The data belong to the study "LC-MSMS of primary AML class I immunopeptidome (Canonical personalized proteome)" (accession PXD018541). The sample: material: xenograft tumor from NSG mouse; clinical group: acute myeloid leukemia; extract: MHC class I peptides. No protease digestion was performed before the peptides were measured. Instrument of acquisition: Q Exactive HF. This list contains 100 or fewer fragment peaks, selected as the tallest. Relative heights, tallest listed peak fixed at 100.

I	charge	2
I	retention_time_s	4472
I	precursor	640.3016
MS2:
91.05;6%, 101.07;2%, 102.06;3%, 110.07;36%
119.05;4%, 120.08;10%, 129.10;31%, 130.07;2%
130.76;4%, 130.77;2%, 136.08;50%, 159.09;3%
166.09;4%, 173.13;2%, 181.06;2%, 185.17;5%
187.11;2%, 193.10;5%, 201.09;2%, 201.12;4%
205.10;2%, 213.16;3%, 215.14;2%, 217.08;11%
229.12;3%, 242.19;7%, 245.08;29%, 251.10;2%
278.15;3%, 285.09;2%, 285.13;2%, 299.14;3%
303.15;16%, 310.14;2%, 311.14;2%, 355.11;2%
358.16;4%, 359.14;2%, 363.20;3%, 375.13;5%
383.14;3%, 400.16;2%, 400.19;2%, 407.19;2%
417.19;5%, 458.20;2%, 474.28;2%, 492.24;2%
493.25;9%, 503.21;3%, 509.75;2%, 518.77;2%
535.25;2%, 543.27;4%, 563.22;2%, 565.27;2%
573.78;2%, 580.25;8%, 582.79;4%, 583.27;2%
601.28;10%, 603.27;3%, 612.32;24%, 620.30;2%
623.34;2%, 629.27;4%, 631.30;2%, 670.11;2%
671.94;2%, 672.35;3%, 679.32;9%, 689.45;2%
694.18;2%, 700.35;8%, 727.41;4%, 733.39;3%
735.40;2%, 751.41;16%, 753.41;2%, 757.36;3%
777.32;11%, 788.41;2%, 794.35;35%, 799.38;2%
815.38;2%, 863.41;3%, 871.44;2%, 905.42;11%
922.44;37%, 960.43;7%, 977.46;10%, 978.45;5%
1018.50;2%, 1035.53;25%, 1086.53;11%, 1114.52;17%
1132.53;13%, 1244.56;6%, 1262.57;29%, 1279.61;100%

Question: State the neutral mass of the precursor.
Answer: (m/z − 1.00728) × 2 = 1278.589 Da.

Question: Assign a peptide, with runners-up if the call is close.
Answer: DELKDVYNHF (prob. 99%)

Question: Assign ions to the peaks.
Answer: 166.09 -> y1, 303.15 -> y2, 417.19 -> y3, 580.25 -> y4, 679.32 -> y5, 794.35 -> y6, 922.44 -> y7, 1035.53 -> y8, 582.79 -> y9^2, 245.08 -> b2, 358.16 -> b3, 601.28 -> b5, 700.35 -> b6, 863.41 -> b7, 977.46 -> b8, 1114.52 -> b9, 285.13 -> y2-18, 400.16 -> y3-17, 563.22 -> y4-17, 777.32 -> y6-17, 905.42 -> y7-17, 1018.50 -> y8-17, 509.75 -> y8-17^2, 573.78 -> y9-18^2, 583.27 -> b5-18, 960.43 -> b8-17, 217.08 -> a2, 672.35 -> a6, 1086.53 -> a9, 631.30 -> p-18^2, 242.19 -> int. LK, 102.06 -> E immonium, 110.07 -> H immonium, 120.08 -> F immonium, 136.08 -> Y immonium

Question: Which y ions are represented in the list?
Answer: y1, y2, y3, y4, y5, y6, y7, y8 and y9.